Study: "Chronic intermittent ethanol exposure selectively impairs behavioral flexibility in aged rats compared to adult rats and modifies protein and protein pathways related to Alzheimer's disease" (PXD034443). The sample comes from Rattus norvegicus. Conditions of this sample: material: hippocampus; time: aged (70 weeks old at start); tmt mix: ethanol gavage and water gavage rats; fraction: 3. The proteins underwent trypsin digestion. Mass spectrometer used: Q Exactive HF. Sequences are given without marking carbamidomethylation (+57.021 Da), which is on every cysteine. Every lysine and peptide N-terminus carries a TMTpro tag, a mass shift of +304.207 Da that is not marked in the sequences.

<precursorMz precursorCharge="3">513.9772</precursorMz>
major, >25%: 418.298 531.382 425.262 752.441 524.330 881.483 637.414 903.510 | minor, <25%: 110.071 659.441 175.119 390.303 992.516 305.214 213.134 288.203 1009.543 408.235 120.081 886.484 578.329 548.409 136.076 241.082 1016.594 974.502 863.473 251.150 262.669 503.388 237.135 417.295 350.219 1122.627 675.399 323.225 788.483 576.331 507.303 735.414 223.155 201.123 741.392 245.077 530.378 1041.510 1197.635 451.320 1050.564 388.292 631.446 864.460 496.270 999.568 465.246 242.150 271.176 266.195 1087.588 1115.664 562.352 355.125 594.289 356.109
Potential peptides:
#1 LLQEDLVHIR 99%
Calculated mass: 1538.9105 Da | Explained intensity: 86% | Bond coverage: 9 of 9 | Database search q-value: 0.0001
Peaks accounted for: 175.12 y1; 288.20 y2; 425.26 y3; 213.13 y3 2+; 524.33 y4; 262.67 y4 2+; 637.41 y5; 752.44 y6; 881.48 y7; 1009.54 y8; 1122.63 y9; 418.30 b1; 531.38 b2; 659.44 b3; 788.48 b4; 903.51 b5; 1016.59 b6; 1115.66 b7; 271.18 y2-NH3; 408.24 y3-NH3; 507.30 y4-NH3; 735.41 y6-NH3; 863.47 y7-H2O; 864.46 y7-NH3; 992.52 y8-NH3; 496.27 y8-H2O 2+; 886.48 b5-NH3; 999.57 b6-NH3; 390.30 a1; 503.39 a2; 631.45 a3; 223.16 int(HI-CO); 237.14 int(VH); 242.15 int(LQ); 245.08 int(ED); 251.15 int(HI); 350.22 int(LVH); 465.25 int(DLVH); 110.07 imm H; 305.21 intact tag